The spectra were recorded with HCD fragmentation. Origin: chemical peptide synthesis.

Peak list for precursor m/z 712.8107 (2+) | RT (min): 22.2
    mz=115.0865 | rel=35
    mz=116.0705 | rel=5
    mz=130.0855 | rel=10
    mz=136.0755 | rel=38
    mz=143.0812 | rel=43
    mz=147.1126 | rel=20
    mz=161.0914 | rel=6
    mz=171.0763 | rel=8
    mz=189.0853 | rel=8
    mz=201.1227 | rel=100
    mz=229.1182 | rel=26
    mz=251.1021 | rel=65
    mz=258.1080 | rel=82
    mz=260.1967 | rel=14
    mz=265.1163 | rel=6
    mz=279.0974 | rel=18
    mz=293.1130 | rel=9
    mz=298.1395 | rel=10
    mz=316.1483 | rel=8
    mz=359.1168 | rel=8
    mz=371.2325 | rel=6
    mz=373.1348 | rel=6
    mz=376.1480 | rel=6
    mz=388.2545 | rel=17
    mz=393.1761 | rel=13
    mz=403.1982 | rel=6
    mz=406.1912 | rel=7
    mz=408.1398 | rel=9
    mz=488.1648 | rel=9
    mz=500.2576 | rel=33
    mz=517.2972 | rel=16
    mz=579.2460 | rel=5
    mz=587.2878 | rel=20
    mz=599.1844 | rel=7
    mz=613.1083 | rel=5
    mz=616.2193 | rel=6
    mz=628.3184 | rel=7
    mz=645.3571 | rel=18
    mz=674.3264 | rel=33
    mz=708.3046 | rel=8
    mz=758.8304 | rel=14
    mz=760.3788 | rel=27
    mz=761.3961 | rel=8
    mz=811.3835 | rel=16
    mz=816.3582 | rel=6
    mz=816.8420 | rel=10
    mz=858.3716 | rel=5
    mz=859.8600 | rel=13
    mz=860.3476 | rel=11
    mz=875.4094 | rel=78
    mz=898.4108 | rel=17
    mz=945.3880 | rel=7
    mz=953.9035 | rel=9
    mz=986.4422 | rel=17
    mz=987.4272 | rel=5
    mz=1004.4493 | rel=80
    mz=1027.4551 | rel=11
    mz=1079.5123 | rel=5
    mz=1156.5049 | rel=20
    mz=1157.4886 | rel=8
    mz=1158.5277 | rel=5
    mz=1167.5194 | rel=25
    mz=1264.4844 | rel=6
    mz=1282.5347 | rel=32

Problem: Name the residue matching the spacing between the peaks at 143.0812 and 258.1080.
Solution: The gap equals 115.0268 and corresponds to aspartate (D), which has a residue mass of 115.0269.

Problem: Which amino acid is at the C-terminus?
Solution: K (lysine).

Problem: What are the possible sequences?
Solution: AADYEDDQEQIK
Certainty: high, 99%

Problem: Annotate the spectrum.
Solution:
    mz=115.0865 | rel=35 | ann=a2
    mz=116.0705 | rel=5 | ann=unassigned
    mz=130.0855 | rel=10 | ann=y1-NH3
    mz=136.0755 | rel=38 | ann=immonium Y
    mz=143.0812 | rel=43 | ann=b2
    mz=147.1126 | rel=20 | ann=y1
    mz=161.0914 | rel=6 | ann=unassigned
    mz=171.0763 | rel=8 | ann=unassigned
    mz=189.0853 | rel=8 | ann=unassigned
    mz=201.1227 | rel=100 | ann=unassigned
    mz=229.1182 | rel=26 | ann=unassigned
    mz=251.1021 | rel=65 | ann=int. DY-CO
    mz=258.1080 | rel=82 | ann=b3
    mz=260.1967 | rel=14 | ann=y2
    mz=265.1163 | rel=6 | ann=int. YE-CO
    mz=279.0974 | rel=18 | ann=int. DY
    mz=293.1130 | rel=9 | ann=int. YE
    mz=298.1395 | rel=10 | ann=unassigned
    mz=316.1483 | rel=8 | ann=unassigned
    mz=359.1168 | rel=8 | ann=int. DDQ
    mz=371.2325 | rel=6 | ann=y3-NH3
    mz=373.1348 | rel=6 | ann=int. DQE
    mz=376.1480 | rel=6 | ann=unassigned
    mz=388.2545 | rel=17 | ann=y3
    mz=393.1761 | rel=13 | ann=unassigned
    mz=403.1982 | rel=6 | ann=unassigned
    mz=406.1912 | rel=7 | ann=unassigned
    mz=408.1398 | rel=9 | ann=int. DYE
    mz=488.1648 | rel=9 | ann=int. EDDQ
    mz=500.2576 | rel=33 | ann=unassigned
    mz=517.2972 | rel=16 | ann=y4
    mz=579.2460 | rel=5 | ann=unassigned
    mz=587.2878 | rel=20 | ann=unassigned
    mz=599.1844 | rel=7 | ann=unassigned
    mz=613.1083 | rel=5 | ann=unassigned
    mz=616.2193 | rel=6 | ann=unassigned
    mz=628.3184 | rel=7 | ann=unassigned
    mz=645.3571 | rel=18 | ann=y5
    mz=674.3264 | rel=33 | ann=unassigned
    mz=708.3046 | rel=8 | ann=unassigned
    mz=758.8304 | rel=14 | ann=unassigned
    mz=760.3788 | rel=27 | ann=y6
    mz=761.3961 | rel=8 | ann=unassigned
    mz=811.3835 | rel=16 | ann=unassigned
    mz=816.3582 | rel=6 | ann=unassigned
    mz=816.8420 | rel=10 | ann=unassigned
    mz=858.3716 | rel=5 | ann=unassigned
    mz=859.8600 | rel=13 | ann=unassigned
    mz=860.3476 | rel=11 | ann=unassigned
    mz=875.4094 | rel=78 | ann=y7
    mz=898.4108 | rel=17 | ann=unassigned
    mz=945.3880 | rel=7 | ann=unassigned
    mz=953.9035 | rel=9 | ann=unassigned
    mz=986.4422 | rel=17 | ann=y8-H2O
    mz=987.4272 | rel=5 | ann=y8-NH3
    mz=1004.4493 | rel=80 | ann=y8
    mz=1027.4551 | rel=11 | ann=unassigned
    mz=1079.5123 | rel=5 | ann=unassigned
    mz=1156.5049 | rel=20 | ann=unassigned
    mz=1157.4886 | rel=8 | ann=unassigned
    mz=1158.5277 | rel=5 | ann=unassigned
    mz=1167.5194 | rel=25 | ann=y9
    mz=1264.4844 | rel=6 | ann=unassigned
    mz=1282.5347 | rel=32 | ann=y10

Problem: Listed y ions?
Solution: y1, y2, y3, y4, y5, y6, y7, y8, y9 and y10.

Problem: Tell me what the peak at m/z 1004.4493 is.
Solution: That's y8 at m/z 1004.4493, in other words the last 8 residues (EDDQEQIK), charge 1+.